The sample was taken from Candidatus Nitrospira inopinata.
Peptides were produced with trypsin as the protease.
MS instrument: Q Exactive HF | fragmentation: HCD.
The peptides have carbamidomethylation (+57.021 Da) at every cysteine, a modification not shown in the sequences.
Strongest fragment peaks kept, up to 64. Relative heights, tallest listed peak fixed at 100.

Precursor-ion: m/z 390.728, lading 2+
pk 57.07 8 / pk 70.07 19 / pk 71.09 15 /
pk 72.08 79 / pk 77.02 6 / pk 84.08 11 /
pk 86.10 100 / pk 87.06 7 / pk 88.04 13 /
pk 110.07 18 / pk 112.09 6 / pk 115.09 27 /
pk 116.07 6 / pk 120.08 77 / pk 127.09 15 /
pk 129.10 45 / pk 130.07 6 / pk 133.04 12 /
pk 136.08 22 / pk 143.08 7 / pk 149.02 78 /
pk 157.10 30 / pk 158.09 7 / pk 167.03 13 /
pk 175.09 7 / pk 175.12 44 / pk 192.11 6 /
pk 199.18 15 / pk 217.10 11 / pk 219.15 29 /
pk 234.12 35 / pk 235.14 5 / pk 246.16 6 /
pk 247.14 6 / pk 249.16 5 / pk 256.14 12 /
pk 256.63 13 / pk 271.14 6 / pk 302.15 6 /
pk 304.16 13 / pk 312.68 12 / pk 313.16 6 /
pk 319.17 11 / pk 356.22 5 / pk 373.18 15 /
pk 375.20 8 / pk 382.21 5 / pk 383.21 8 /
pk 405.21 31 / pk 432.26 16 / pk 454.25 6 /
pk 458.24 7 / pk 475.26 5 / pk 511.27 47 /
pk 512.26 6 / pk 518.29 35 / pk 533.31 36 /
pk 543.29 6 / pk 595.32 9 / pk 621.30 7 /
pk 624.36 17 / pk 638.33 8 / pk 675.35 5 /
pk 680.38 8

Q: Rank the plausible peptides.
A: [+43.0058]-LLGAHAR
Conf.: fairly high

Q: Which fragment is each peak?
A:
| m/z | ion |
|---|---|
| 86.10 | immonium L/I |
| 110.07 | immonium H |
| 112.09 | immonium R-NH3 |
| 129.10 | a1 |
| 157.10 | b1 |
| 158.09 | y1-NH3 |
| 175.12 | y1 |
| 246.16 | y2 |
| 256.14 | y5(2+) |
| 312.68 | y6(2+) |
| 382.21 | prec-NH3(2+) |
| 383.21 | y3 |
| 454.25 | y4 |
| 511.27 | y5 |
| 624.36 | y6 |

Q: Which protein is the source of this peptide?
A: ATP citrate lyase, alpha subunit (aclA, A0A0S4KLD0), residues 121 to 127.

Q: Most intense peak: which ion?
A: m/z 86.10 corresponds to immonium L/I, i.e. the immonium ion of leucine or isoleucine.